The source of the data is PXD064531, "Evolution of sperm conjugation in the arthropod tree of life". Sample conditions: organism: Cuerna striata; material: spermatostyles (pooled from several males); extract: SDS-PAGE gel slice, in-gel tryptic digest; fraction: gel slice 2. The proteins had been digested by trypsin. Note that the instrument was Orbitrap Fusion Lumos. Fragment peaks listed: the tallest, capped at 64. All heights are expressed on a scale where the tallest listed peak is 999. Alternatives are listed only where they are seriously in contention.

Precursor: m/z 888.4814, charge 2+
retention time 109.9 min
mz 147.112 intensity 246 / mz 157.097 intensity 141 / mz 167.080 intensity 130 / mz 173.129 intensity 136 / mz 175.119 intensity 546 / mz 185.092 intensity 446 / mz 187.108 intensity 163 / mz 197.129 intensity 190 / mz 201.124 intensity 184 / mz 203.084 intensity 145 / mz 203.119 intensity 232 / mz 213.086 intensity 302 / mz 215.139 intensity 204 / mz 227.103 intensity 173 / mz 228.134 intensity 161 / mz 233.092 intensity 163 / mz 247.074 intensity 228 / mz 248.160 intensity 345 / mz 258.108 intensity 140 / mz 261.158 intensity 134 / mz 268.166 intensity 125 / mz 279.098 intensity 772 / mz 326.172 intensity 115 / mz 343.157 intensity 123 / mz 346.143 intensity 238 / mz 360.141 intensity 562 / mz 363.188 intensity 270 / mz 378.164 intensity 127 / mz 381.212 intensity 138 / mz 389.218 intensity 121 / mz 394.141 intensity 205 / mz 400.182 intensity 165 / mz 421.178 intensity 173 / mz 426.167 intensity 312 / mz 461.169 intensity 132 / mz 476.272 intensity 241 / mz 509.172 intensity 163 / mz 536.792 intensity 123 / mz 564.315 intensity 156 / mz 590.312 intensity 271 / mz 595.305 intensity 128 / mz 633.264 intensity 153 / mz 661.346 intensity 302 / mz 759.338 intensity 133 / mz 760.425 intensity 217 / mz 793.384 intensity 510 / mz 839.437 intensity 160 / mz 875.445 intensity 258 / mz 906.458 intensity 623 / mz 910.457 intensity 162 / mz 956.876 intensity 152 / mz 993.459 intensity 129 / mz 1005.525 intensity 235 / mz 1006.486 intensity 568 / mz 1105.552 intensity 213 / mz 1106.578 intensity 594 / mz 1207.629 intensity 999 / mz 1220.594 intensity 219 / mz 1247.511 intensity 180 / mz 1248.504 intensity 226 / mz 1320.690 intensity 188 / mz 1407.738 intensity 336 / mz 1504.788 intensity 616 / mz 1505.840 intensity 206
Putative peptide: GTLPSLTTVLFQEVDR
Chance of being right: 0.99
Lower-ranked matches: none in contention
Modifications: none
Molecular formula: C79H130N20O26
Precursor error: +1.0 ppm
Explained intensity: 30%
Precursor neutral mass: 1774.948 Da
Residues whose order the peaks leave open: G1-L3, F11-E13, V14-D15
Peak assignments:
mz,ion
175.119,y1+ +R
389.218,y3+ +VD
793.384,y6+ +FQE
906.458,y7+ +L
1005.525,y8+ +V
1106.578,y9+ +T
1207.629,y10+ +T
1320.690,y11+ +L
1407.738,y12+ +S
1504.788,y13+ +P
595.305,y10-H2O++
Probably mixed in: YDFMDVMDVANLDTK [z=2] - y1+ 147.112, y2+ 248.160, b2+ 279.098, y3+ 363.188, b3+ 426.167, y4+ 476.272, y5+ 590.312, y6+ 661.346, y8+ 875.445, y9+ 1006.486, y10+ 1105.552